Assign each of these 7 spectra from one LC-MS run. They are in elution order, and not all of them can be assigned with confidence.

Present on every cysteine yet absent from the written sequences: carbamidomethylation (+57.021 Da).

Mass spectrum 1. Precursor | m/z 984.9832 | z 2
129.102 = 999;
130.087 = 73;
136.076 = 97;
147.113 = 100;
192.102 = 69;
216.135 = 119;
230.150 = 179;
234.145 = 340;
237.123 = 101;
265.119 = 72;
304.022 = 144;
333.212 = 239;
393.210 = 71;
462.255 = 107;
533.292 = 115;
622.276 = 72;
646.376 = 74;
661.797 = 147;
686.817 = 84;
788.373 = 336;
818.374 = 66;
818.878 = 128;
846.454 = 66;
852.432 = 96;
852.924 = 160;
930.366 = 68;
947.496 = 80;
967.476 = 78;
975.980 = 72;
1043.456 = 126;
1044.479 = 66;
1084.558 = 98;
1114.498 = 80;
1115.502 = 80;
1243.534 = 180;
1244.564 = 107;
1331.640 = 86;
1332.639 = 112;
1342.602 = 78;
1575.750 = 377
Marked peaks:
* 129.102 = y1-H2O
* 130.087 = y1-NH3
* 136.076 = immonium Y
* 147.113 = y1
* 216.135 = y2-H2O
* 230.150 = int. TK
* 234.145 = y2
* 237.123 = a2
* 265.119 = b2
* 333.212 = y3
* 393.210 = b3
* 462.255 = y4
* 533.292 = y5
* 646.376 = y6
* 661.797 = b11++
* 788.373 = y14++
* 818.374 = b14++
* 818.878 = b14++ isotope
* 846.454 = y8
* 852.432 = y15++
* 947.496 = y9
* 975.980 = p-NH3++
* 1084.558 = y10
* 1331.640 = y12
* 1332.639 = y12 isotope
* 1575.750 = y14
Candidates:
#1 YTKPFSCHTEALAEVSK at M+1, high

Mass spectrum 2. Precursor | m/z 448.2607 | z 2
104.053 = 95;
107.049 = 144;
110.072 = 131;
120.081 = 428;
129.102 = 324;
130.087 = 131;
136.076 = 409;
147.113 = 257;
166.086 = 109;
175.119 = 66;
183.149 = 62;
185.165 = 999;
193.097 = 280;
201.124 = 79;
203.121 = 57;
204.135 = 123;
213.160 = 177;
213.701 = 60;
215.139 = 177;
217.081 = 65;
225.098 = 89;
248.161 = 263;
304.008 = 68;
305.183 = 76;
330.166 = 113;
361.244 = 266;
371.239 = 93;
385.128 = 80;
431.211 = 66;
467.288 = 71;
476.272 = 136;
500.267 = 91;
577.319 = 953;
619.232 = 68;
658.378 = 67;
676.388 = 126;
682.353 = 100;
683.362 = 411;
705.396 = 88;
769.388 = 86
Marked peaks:
* 104.053 = immonium M
* 120.081 = immonium F
* 129.102 = y1-H2O
* 130.087 = y1-NH3
* 147.113 = y1
* 185.165 = a2
* 213.160 = b2
* 248.161 = y2
* 305.183 = y3
* 682.353 = y6
* 683.362 = y6 isotope
Candidates:
#1 VIMFVGTK at M+1, high

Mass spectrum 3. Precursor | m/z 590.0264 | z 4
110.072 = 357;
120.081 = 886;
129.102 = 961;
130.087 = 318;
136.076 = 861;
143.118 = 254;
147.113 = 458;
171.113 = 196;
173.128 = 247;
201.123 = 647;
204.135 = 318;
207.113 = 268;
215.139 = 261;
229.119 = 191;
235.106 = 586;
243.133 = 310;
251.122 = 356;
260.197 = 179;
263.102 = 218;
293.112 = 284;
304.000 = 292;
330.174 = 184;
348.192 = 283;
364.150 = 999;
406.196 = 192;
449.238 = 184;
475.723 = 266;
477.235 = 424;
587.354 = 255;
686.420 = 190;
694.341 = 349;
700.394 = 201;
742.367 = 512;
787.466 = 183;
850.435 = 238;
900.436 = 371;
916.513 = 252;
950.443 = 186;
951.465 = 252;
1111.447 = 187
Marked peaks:
* 110.072 = immonium H
* 129.102 = y1-H2O
* 130.087 = y1-NH3
* 136.076 = immonium Y
* 147.113 = y1
* 201.123 = a2
* 204.135 = y2
* 229.119 = b2
* 475.723 = y8++
* 950.443 = y8
Candidates:
#1 LDTHAYGGYTVPMHYDSMIGK at M+1, low

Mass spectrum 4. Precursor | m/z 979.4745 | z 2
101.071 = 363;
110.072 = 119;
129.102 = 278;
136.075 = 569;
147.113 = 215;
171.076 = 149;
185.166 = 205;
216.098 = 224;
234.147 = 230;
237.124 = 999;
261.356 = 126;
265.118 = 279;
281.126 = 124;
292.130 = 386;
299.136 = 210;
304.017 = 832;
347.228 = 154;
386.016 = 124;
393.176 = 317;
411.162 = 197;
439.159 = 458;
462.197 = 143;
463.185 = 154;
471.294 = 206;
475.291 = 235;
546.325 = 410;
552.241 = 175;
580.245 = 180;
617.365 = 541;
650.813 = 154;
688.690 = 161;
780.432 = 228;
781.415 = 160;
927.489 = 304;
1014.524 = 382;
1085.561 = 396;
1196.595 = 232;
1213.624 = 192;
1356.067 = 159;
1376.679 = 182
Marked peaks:
* 101.071 = immonium Q
* 129.102 = y1-H2O
* 136.075 = immonium Y
* 147.113 = y1
* 216.098 = int. QS
* 234.147 = y2
* 237.124 = a2
* 265.118 = b2
* 292.130 = int. YQ
* 347.228 = y3
* 393.176 = b3
* 462.197 = b4-H2O
* 463.185 = b4-NH3
* 475.291 = y5
* 546.325 = y6
* 617.365 = y7
* 780.432 = y8
* 927.489 = y9
* 1014.524 = y10
* 1085.561 = y11
* 1196.595 = y12-NH3
* 1213.624 = y12
* 1376.679 = y13
Candidates:
#1 TYQSTYQASFYAAGALSK at M+1, high

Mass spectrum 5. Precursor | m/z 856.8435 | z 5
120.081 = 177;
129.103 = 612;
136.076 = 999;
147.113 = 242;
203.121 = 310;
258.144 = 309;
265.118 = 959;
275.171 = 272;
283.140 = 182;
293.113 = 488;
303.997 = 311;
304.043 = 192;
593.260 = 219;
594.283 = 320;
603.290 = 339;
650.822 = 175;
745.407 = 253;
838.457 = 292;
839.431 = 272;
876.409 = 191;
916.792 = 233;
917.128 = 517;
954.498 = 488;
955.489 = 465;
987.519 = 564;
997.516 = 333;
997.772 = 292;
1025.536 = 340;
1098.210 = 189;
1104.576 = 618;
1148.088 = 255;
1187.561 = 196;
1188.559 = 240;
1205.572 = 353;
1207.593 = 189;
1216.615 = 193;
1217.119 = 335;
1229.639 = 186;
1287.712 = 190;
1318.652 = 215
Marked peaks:
* 129.103 = y1-H2O
* 136.076 = immonium Y
* 147.113 = y1
* 258.144 = y2-NH3
* 265.118 = a2
* 275.171 = y2
* 293.113 = b2
* 593.260 = b5
* 594.283 = b11-H2O++
* 603.290 = b11++
* 650.822 = b12-H2O++
* 745.407 = y6
* 876.409 = b8
* 916.792 = y24+++
* 917.128 = y24+++ isotope
* 954.498 = y25+++
* 987.519 = y26+++
* 1104.576 = y19++
* 1148.088 = y20++
* 1187.561 = b11-H2O
* 1188.559 = b11-NH3
* 1205.572 = b11
* 1216.615 = y21++
* 1217.119 = y21++ isotope
* 1287.712 = y11
* 1318.652 = b12
Candidates:
#1 YEDGKPVSIDTIVISTQHSPETQQSHLKDSVIEEIVQK at M+2, fairly high

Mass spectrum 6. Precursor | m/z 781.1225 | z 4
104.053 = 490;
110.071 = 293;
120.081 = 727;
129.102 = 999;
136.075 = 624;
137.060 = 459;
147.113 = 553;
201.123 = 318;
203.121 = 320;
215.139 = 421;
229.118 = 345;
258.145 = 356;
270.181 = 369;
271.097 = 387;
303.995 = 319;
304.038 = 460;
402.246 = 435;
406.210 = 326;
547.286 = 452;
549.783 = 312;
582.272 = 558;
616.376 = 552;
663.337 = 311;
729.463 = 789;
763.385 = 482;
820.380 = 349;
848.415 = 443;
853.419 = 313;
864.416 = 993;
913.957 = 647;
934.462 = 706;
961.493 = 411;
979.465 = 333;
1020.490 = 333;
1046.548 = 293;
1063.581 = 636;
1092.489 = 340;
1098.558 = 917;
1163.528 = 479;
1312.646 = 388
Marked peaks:
* 104.053 = immonium M
* 110.071 = immonium H
* 120.081 = immonium F
* 129.102 = y1-H2O
* 147.113 = y1
* 258.145 = y2-NH3
* 406.210 = y3
* 547.286 = b5
* 549.783 = y9++
* 582.272 = b12++
* 763.385 = y13++
* 820.380 = b8
* 848.415 = y7
* 864.416 = y15++
* 913.957 = y16++
* 961.493 = y8
* 979.465 = y17++
* 1092.489 = b11
* 1098.558 = y9
* 1163.528 = b12
* 1312.646 = y11
Candidates:
#1 KDFGVGTDTGNAMVSDNVDVHIELEAMQK at M+1, fairly high

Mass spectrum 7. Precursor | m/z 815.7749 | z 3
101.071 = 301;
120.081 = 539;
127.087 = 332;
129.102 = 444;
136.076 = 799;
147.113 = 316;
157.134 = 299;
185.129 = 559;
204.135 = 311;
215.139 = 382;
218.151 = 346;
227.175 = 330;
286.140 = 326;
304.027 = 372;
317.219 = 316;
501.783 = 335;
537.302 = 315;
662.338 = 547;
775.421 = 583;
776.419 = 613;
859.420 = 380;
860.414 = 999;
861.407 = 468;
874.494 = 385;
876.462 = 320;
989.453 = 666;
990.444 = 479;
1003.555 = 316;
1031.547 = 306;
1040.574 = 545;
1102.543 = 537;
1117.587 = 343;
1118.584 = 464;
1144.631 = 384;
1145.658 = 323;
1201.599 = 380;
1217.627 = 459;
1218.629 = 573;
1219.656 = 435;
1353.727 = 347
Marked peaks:
* 101.071 = immonium Q
* 120.081 = immonium F
* 129.102 = y1-H2O
* 147.113 = y1
* 157.134 = a2
* 185.129 = b2
* 218.151 = y2
* 860.414 = y8
* 989.453 = y9
* 1102.543 = y10
* 1144.631 = b12
* 1201.599 = y11
Candidates:
#1 IAQSATLLFGAAVVLEGNNLEN[+0.9840]AK at M+1, very low
#2 IAQSATLLFGAAVVLEGNN[+0.9840]LENAK at M+1, very low
#3 IAQSATLLFGAAVVLEGN[+0.9840]NLENAK at M+1, very low

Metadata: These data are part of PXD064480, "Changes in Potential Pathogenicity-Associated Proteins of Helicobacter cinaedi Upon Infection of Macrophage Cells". This one is from Helicobacter cinaedi CCUG 18818 = ATCC BAA-847. The sample: strain: ATCC BAA-847. The protein sample was treated with trypsin for digestion. Spectra were acquired on Q Exactive HF.